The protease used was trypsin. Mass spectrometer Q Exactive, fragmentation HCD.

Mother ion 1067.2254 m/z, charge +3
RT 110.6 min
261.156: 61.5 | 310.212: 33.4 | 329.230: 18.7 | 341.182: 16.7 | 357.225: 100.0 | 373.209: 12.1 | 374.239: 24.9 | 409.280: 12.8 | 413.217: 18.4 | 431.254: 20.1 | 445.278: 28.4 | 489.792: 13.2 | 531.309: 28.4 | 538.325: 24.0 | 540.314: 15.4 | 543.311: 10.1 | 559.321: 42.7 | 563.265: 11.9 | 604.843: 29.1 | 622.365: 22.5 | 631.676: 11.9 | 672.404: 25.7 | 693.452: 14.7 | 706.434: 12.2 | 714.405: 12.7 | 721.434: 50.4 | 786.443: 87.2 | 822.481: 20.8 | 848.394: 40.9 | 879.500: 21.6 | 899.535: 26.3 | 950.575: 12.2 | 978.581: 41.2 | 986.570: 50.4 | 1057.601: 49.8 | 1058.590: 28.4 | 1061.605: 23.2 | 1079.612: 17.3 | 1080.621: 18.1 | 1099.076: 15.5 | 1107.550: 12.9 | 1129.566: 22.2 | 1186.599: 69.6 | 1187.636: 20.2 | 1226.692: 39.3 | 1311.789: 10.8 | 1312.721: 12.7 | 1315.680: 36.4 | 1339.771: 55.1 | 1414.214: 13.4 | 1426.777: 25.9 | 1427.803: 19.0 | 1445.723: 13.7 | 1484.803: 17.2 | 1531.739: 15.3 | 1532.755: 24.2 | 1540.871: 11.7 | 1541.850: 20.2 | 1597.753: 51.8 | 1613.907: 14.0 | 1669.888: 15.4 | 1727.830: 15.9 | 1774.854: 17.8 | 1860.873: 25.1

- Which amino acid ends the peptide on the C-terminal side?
  K = lysine.

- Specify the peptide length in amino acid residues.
  Peptide length = 31 residues.

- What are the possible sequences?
  RTVPPAVTGVTFLSGGQSEEEASINLNAINK
Confidence: near certain, 99%

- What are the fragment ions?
  - 261.156: y2
- 374.239: y3
- 445.278: y4
- 559.321: y5
- 672.404: y6
- 786.443: y7
- 899.535: y8
- 986.570: y9
- 1057.601: y10
- 1315.680: y12
- 1531.739: y14
- 1860.873: y18
- 357.225: b3
- 622.365: b6
- 721.434: b7
- 822.481: b8
- 879.500: b9
- 978.581: b10
- 489.792: b10²⁺
- 1079.612: b11
- 540.314: b11²⁺
- 1226.692: b12
- 1339.771: b13
- 1426.777: b14
- 1540.871: b16
- 1107.550: b22²⁺
- 431.254: b9-H2O²⁺
- 1061.605: b11-H2O
- 531.309: b11-H2O²⁺
- 604.843: b12-H2O²⁺
- 329.230: a3
- 950.575: a10
- 413.217: internal NLNA
- 1080.621: b11+i
- 1532.755: y14+i

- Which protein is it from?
  Fructose-bisphosphate aldolase A (Aldoa, P05064), residues 259 to 289.

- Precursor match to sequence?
  Calculated m/z 1067.2246 implies an error of +0.7 ppm.

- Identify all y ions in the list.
  y2, y3, y4, y5, y6, y7, y8, y9, y10, y12, y14 and y18.

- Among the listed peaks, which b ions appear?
  b3, b6, b7, b8, b9, b10, b11, b12, b13, b14, b16 and b22.